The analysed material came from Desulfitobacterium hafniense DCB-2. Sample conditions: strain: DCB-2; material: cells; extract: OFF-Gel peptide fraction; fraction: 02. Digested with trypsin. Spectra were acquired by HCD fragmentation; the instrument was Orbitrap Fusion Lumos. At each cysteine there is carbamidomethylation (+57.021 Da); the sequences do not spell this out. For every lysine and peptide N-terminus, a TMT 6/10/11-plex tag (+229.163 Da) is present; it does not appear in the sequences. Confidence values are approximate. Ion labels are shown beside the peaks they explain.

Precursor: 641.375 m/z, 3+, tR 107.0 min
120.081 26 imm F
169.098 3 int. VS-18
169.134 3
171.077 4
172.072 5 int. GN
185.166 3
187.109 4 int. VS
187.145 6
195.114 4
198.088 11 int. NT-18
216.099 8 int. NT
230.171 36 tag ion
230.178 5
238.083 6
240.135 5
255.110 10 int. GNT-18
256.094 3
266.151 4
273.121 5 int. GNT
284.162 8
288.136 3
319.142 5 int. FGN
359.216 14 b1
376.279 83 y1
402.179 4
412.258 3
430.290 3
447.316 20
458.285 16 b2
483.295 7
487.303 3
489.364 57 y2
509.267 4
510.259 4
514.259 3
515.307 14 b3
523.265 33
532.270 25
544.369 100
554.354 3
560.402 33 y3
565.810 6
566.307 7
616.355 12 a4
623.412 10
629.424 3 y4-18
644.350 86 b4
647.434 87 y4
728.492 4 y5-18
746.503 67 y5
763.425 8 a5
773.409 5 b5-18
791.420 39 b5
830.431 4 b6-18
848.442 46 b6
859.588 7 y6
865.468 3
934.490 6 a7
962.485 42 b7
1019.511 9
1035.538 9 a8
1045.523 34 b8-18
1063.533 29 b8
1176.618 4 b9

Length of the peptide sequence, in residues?
The peptide is 14 residues long.

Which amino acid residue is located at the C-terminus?
Lysine, symbol K.

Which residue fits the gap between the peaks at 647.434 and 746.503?
Difference 99.069, in line with valine (V) (residue mass 99.068).

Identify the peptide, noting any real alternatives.
1) EVGEFGNTIVSALK, 0.99